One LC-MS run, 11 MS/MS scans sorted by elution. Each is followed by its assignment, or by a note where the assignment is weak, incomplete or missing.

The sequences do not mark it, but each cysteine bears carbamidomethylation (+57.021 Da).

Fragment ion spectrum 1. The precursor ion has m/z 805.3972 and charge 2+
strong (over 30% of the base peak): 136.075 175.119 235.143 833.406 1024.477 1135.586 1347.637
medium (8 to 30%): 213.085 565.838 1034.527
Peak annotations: 175.119: y1 | 833.406: b8 | 1347.637: b13 | 235.143: a2 | 136.075: imm(Y)
Call: YVPDTTVGELNASSR isolated at M+1 [30%]; alternatively something unlisted [70%]

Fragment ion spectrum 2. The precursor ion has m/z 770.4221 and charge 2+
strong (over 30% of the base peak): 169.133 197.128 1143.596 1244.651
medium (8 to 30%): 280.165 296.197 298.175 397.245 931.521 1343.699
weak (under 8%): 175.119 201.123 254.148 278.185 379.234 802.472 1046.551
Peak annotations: 175.119: y1 | 1143.596: y11 | 1244.651: y12 | 1343.699: y13 | 197.128: b2 | 296.197: b3 | 397.245: b4 | 278.185: b3-H2O | 379.234: b4-H2O | 169.133: a2 | 201.123: int. VT
Call: PVVTERSPSAGGVQR [60%]; alternatively something unlisted [40%]

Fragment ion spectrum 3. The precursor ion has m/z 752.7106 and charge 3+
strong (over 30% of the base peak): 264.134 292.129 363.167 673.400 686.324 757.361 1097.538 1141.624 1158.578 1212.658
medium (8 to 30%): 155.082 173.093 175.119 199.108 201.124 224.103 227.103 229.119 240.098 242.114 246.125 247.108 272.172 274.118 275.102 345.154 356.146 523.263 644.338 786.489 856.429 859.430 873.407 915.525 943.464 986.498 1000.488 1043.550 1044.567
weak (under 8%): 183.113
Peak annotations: 175.119: y1 | 523.263: y4 | 686.324: y5 | 757.361: y6 | 856.429: y7 | 943.464: y8 | 1000.488: y9 | 1097.538: y10 | 173.093: b2 | 644.338: b6 | 859.430: b9 | 1043.550: b11 | 1158.578: b12 | 155.082: b2-H2O | 224.103: int. PGS-H2O | 242.114: int. PGS
Call: TALSRN(deam)GGTLADPGSVAYNFSR isolated at M+1 [90%]
Calculated mass: 2254.0978 Da
Cleavages seen: 12 of 21

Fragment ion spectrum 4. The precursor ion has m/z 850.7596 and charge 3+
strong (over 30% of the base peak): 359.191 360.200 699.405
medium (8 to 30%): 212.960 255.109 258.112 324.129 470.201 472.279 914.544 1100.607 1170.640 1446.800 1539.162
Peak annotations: 359.191: y3 | 472.279: y4 | 699.405: y7 | 1170.640: y12 | 255.109: b4-H2O | 470.201: b7-H2O
Call: GGTGSGAGEETAKGFAADATIGVALPDK isolated at M+2 [60%]; alternatively something unlisted [40%]

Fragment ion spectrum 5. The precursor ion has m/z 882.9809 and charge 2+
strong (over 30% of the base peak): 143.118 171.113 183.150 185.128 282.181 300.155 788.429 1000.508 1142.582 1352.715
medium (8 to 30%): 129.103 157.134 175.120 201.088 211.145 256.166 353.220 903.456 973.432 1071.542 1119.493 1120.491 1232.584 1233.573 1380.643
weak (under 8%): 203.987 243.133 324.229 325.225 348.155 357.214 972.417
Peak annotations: 175.120: y1 | 788.429: y7 | 903.456: y8 | 1000.508: y9 | 1071.542: y10 | 1142.582: y11 | 1352.715: y13 | 171.113: b2 | 300.155: b3 | 143.118: a2 | 157.134: int. IA-CO | 183.150: int. LP-CO | 185.128: int. IA | 211.145: int. LP | 243.133: int. LE | 256.166: int. IAA | 282.181: int. PIA | 324.229: int. LPI | 353.220: int. PIAA
Call: GLELPIAAPN(deam)SQGELVR [98%]
Calculated mass: 1763.9418 Da
Error: +3.1 ppm
Cleavages seen: 9 of 16

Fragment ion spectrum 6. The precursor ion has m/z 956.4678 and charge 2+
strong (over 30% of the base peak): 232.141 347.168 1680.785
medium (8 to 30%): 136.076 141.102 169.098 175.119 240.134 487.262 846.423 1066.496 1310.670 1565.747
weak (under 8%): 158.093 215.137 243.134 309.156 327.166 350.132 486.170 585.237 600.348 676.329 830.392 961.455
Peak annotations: 175.119: y1 | 232.141: y2 | 347.168: y3 | 676.329: y6 | 846.423: y8 | 961.455: y9 | 486.170: b4 | 585.237: b5 | 1066.496: b9 | 1565.747: b14 | 1680.785: b15 | 158.093: y1-NH3 | 1310.670: y12-NH3 | 215.137: int. IT
Call: CDLN(-nh3)VPLRDGIITDDGR [70%]; alternatively something unlisted [30%]

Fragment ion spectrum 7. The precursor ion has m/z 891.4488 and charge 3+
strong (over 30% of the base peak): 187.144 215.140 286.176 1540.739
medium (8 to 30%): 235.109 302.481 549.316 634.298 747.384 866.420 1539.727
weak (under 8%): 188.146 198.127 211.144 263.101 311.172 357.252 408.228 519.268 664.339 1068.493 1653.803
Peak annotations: 549.316: y5 | 664.339: y6 | 866.420: y8 | 1539.727: y14 | 215.140: b2 | 286.176: b3 | 187.144: a2 | 211.144: int. IP | 235.109: int. FD-CO | 263.101: int. FD | 311.172: int. PAAA | 519.268: int. PAAAAH | 188.146: a2 isotope | 1540.739: y14 isotope
Call: TLAVPAAAAHDIPLFDNSAMDGFAVR isolated at M+2 [50%]; alternatively TLAVPAAAAHDIPLFDN(deam)SAMDGFAVR isolated at M+1 [10%]; alternatively something unlisted [40%]

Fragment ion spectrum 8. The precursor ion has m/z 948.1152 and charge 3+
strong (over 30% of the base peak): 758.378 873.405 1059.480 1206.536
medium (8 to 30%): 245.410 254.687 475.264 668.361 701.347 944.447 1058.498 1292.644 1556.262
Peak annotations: 475.264: y4 | 701.347: y6 | 758.378: y7 | 873.405: y8 | 944.447: y9 | 1059.480: y10 | 1206.536: y11
Call: TEPGVTVVDFEGGYALFDADGPETAQR isolated at M+1 [90%]
Calculated mass: 2840.3141 Da
Cleavages seen: 7 of 26

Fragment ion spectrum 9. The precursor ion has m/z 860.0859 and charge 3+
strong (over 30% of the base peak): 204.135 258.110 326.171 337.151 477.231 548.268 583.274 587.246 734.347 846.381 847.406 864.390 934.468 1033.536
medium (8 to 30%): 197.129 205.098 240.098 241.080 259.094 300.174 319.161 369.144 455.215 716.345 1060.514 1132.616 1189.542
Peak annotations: 204.135: y2 | 319.161: y3 | 477.231: y5 | 548.268: y6 | 734.347: y7 | 934.468: y9 | 1033.536: y10 | 1132.616: y11 | 864.390: b7 | 1060.514: b9 | 1189.542: b10 | 716.345: y7-H2O | 337.151: b3-NH3 | 587.246: b5-NH3 | 846.381: b7-H2O | 197.129: int. PV | 240.098: int. EQ-H2O | 241.080: int. EE-H2O | 258.110: int. EQ | 259.094: int. EE | 326.171: int. PVE | 455.215: int. PVEE | 583.274: int. PVEEQ
Call: QPQYSPYPVEEQVVSIWAGTN(deam)GK [99%]
Calculated mass: 2577.2387 Da
Error: -1.1 ppm
Cleavages seen: 11 of 22

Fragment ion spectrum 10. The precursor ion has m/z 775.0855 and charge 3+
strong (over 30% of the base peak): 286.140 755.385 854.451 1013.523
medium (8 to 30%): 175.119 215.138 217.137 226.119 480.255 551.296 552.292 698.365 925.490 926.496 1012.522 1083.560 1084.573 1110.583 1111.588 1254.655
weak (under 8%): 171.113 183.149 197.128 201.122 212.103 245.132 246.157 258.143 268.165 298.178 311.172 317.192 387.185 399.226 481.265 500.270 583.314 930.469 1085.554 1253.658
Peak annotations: 175.119: y1 | 246.157: y2 | 1083.560: y9 | 1013.523: y17 2+ | 1111.588: y19 2+ | 201.122: b2 | 298.178: b3 | 1084.573: b10 | 268.165: int. VPA
Call: TVPAKLMIDN(deam)RIVINNHM(ox)AR [15%]; alternatively TVPAKLM(ox)IDN(deam)RIVINNHMAR [10%]; alternatively something unlisted [75%]

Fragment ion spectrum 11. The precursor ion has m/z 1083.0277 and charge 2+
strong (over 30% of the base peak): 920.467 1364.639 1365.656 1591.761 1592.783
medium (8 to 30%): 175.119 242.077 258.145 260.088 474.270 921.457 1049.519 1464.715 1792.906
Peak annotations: none made
Call: not identified

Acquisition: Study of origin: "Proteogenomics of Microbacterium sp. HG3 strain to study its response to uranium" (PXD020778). Species of origin: Microbacterium sp. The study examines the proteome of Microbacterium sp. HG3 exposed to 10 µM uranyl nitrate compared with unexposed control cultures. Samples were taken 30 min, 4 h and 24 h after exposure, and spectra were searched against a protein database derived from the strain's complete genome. Sample conditions: strain: HG3. The proteins had been digested by trypsin. The mass spectrometer was Q Exactive HF.